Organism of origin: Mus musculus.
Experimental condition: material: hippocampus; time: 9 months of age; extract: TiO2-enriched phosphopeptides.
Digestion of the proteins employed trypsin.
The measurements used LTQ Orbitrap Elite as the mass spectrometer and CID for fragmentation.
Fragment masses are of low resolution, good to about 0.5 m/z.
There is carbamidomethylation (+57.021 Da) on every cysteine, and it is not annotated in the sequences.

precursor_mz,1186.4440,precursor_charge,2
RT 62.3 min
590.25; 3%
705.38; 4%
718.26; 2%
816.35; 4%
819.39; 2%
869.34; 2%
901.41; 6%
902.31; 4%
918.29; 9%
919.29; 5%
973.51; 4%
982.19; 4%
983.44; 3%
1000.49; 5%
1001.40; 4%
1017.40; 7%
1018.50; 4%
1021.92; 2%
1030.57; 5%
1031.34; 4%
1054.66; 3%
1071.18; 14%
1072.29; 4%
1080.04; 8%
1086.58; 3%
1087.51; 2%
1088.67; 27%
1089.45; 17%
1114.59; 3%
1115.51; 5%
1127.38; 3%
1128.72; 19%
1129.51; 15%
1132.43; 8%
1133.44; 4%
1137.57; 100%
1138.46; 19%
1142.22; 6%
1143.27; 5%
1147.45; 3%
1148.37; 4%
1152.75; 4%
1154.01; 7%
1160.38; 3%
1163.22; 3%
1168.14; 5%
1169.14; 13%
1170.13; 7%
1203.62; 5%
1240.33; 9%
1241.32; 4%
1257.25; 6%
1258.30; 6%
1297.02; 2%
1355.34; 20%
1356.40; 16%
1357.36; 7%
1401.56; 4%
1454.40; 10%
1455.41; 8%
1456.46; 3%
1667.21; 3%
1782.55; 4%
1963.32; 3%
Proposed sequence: NVVNYDNVVDAGS[Phospho]ET[Phospho]DEEDK - 0.99
Elemental formula: C90H140N24O47P2
Calculated mass: 2370.8778 Da
Mass error: -1.8 ppm
Matched intensity: 56%
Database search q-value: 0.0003
Protein: Zinc finger E-box-binding homeobox 2 (Zeb2, Q9R0G7)
Protein's organism: Mus musculus
Observed mass: 2370.873 Da
Stretches of unproven order: N1-Y5, G12-K20
Explained peaks:
590.25; 3% [b5]
705.38; 4% [b6]
718.26; 2% [y6-H3PO4]
816.35; 4% [unassigned]
819.39; 2% [b7]
869.34; 2% [unassigned]
901.41; 6% [b8-NH3]
902.31; 4% [b8-NH3 13C]
918.29; 9% [b8]
919.29; 5% [b8 13C]
973.51; 4% [unassigned]
982.19; 4% [unassigned]
983.44; 3% [unassigned]
1000.49; 5% [b9-NH3]
1001.40; 4% [b9-NH3 13C]
1017.40; 7% [b9]
1018.50; 4% [b9 13C]
1021.92; 2% [unassigned]
1030.57; 5% [unassigned]
1031.34; 4% [unassigned]
1054.66; 3% [unassigned]
1071.18; 14% [y9-H3PO4]
1072.29; 4% [y9-H3PO4 13C]
1080.04; 8% [unassigned]
1086.58; 3% [unassigned]
1087.51; 2% [unassigned]
1088.67; 27% [unassigned]
1089.45; 17% [unassigned]
1114.59; 3% [unassigned]
1115.51; 5% [b10-NH3]
1127.38; 3% [unassigned]
1128.72; 19% [unassigned]
1129.51; 15% [unassigned]
1132.43; 8% [b10]
1133.44; 4% [b10 13C]
1137.57; 100% [prec-H3PO4++]
1138.46; 19% [unassigned]
1142.22; 6% [y10-H3PO4]
1143.27; 5% [y10-H3PO4 13C]
1147.45; 3% [unassigned]
1148.37; 4% [unassigned]
1152.75; 4% [unassigned]
1154.01; 7% [unassigned]
1160.38; 3% [unassigned]
1163.22; 3% [unassigned]
1168.14; 5% [unassigned]
1169.14; 13% [y9]
1170.13; 7% [y9 13C]
1203.62; 5% [b11]
1240.33; 9% [y10]
1241.32; 4% [y10 13C]
1257.25; 6% [y11-H3PO4]
1258.30; 6% [y11-H3PO4 13C]
1297.02; 2% [unassigned]
1355.34; 20% [y11]
1356.40; 16% [unassigned]
1357.36; 7% [unassigned]
1401.56; 4% [unassigned]
1454.40; 10% [y12]
1455.41; 8% [unassigned]
1456.46; 3% [unassigned]
1667.21; 3% [unassigned]
1782.55; 4% [y15]
1963.32; 3% [unassigned]